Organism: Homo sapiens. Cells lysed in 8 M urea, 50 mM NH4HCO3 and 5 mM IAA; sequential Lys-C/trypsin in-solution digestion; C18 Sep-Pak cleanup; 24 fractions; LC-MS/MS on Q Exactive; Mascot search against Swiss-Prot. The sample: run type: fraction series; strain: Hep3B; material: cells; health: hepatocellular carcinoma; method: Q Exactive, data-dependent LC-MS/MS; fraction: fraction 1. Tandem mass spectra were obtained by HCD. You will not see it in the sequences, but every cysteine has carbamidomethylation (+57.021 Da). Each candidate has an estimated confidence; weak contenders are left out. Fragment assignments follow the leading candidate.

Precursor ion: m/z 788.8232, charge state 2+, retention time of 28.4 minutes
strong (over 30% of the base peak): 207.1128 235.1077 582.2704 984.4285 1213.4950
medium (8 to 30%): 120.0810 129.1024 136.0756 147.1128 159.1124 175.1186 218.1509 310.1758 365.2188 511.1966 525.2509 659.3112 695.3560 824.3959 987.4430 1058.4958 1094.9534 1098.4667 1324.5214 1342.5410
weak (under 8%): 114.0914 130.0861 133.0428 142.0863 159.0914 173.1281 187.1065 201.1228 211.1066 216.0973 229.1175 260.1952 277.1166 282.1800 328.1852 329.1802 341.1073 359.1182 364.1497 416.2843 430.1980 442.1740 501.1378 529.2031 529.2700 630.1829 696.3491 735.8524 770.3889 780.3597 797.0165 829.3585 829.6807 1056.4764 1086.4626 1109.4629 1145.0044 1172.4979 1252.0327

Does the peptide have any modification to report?
Modified: yes (deamidation on N4).

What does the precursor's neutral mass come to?
First m/z − 1.00728, then × 2: 1575.632 Da.

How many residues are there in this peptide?
13 residues.

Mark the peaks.
imm F	120.08
y1-H2O	129.10
y1-NH3	130.09
imm C(cam)	133.04
y1	147.11
y2-NH3	201.12
a2	207.11
y2	218.15
b2	235.11
FE internal	277.12
EN(deam)N-H2O internal	341.11
EN(deam)N internal	359.12
b3	364.15
y3	365.22
y4	525.25
y5	582.27
y6	695.36
y7	824.40
y8	984.43
y9	1098.47
y10	1213.50
y11-H2O	1324.52
y11	1342.54

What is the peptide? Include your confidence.
SFEN(deam)NCEIGCFAK
Certainty: secure